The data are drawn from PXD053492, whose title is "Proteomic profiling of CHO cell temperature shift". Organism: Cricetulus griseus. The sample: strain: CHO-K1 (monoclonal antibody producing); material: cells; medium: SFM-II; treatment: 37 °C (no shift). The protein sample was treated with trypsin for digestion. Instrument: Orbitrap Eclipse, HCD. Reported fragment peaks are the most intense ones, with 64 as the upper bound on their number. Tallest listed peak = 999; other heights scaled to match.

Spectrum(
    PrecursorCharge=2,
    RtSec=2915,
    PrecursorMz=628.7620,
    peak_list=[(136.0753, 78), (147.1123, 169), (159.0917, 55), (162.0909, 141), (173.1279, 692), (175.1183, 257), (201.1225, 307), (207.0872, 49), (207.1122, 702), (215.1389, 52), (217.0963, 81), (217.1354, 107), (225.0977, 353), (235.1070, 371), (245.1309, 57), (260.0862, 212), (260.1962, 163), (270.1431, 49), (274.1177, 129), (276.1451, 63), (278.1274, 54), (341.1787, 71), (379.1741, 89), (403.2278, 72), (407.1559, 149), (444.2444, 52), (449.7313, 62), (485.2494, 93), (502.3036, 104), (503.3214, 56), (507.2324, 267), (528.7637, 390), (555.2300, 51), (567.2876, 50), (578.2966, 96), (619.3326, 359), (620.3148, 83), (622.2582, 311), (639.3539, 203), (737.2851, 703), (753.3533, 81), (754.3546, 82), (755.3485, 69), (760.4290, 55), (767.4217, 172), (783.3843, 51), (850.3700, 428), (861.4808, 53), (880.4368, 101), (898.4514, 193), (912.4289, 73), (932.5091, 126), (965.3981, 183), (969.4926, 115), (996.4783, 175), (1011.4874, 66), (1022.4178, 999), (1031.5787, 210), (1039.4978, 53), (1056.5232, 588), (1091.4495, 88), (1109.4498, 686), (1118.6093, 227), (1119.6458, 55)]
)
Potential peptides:
#1 FSGDLDDQTCR (very high)
Mods: none
Formula: C50H77N15O21S
Matched intensity: 46%
Bonds covered: 10 of 10
Species: Cricetulus griseus
Precursor neutral mass: 1255.509 Da
Order not fixed by the main ion series: none
Ion assignments: {"175.1183": "y1", "278.1274": "y2", "379.1741": "y3", "507.2324": "y4", "622.2582": "y5", "737.2851": "y6", "850.3700": "y7", "965.3981": "y8", "1022.4178": "y9", "1109.4498": "y10", "555.2300": "y10++", "235.1070": "b2", "407.1559": "b4", "217.0963": "b2-H2O", "274.1177": "b3-H2O", "207.1122": "a2", "260.0862": "int SGD"}